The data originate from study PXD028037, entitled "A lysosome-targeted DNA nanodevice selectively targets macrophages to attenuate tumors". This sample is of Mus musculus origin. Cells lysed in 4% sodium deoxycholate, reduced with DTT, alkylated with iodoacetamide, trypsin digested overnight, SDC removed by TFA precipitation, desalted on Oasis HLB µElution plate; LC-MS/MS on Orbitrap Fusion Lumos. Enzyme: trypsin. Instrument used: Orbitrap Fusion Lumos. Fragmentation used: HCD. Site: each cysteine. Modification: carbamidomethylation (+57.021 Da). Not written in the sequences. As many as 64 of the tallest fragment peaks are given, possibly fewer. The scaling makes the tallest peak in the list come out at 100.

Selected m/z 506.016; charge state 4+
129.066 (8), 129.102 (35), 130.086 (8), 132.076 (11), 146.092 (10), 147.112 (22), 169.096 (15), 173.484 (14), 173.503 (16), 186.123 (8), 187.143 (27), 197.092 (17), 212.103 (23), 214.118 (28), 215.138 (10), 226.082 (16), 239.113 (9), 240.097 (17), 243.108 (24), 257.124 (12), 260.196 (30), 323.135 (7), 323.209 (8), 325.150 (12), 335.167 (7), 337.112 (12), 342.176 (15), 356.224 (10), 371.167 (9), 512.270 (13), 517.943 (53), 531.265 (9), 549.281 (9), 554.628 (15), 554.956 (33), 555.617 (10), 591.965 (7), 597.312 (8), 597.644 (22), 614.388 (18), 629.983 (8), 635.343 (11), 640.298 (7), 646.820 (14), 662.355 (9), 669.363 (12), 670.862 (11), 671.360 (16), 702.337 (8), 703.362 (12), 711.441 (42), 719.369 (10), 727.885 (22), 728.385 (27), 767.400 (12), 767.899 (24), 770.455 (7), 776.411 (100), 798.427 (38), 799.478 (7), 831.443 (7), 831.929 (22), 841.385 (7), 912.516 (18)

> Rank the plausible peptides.
- VNQQPNANDKNSPPKEIK (confidence 99%)

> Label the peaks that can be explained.
y1-H2O 129.10, y1-NH3 130.09, y1 147.11, a2 186.12, b2-NH3 197.09, internal PN 212.10, b2 214.12, internal NQ 243.11, internal QQ 257.12, y2 260.20, internal PPK 323.21, b3-NH3 325.15, b3 342.18, y6²⁺ 356.22, internal NQQ 371.17, y14³⁺ 517.94, b5-H2O 549.28, y5 614.39, y11²⁺ 635.34, y12-NH3²⁺ 662.36, y12²⁺ 670.86, y12²⁺ isotope 671.36, y6 711.44, y13-NH3²⁺ 719.37, y13²⁺ 727.89, y13²⁺ isotope 728.39, y14-H2O²⁺ 767.40, y14-NH3²⁺ 767.90, y14²⁺ 776.41, y15-NH3²⁺ 831.93, y8 912.52